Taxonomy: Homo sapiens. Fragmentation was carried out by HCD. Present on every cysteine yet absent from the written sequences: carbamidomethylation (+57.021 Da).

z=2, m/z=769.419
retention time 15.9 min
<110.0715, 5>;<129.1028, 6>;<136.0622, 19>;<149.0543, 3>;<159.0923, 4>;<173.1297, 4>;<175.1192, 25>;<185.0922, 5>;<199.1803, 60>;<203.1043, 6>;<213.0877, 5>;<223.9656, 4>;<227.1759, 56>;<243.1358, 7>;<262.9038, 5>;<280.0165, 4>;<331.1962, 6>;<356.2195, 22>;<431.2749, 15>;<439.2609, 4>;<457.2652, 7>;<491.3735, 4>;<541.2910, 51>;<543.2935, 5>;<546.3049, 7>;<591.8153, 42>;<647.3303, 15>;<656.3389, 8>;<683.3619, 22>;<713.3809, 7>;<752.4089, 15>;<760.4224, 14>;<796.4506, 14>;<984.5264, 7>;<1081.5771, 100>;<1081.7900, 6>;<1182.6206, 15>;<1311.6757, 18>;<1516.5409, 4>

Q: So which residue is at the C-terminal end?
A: Arginine, written R.

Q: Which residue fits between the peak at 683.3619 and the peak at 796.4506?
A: The spacing comes out at 113.0887. That corresponds to leucine or isoleucine (L/I), residue mass 113.0841.

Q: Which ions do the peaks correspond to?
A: y1 +R 175.1192, y3 +QK 431.2749, y4 +D 546.3049, y5 +H 683.3619, y6 +L 796.4506, y8 +ST 984.5264, y9 +P 1081.5771, y9²⁺ 541.2910, y10 +T 1182.6206, y10²⁺ 591.8153, y11 +E 1311.6757, y11²⁺ 656.3389, b2 +LL 227.1759, b3 +E 356.2195, b4 +T 457.2652, y11-H2O²⁺ 647.3303, b4-H2O 439.2609, a2 199.1803, prec-H2O²⁺ 760.4224, internal PS 185.0922, internal LE 243.1358, imm(H) 110.0715

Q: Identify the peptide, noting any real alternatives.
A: LLETPSTLHDQKR (0.99)

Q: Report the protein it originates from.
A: Exocyst complex component 2 (EXOC2, Q96KP1), residues 343 to 355.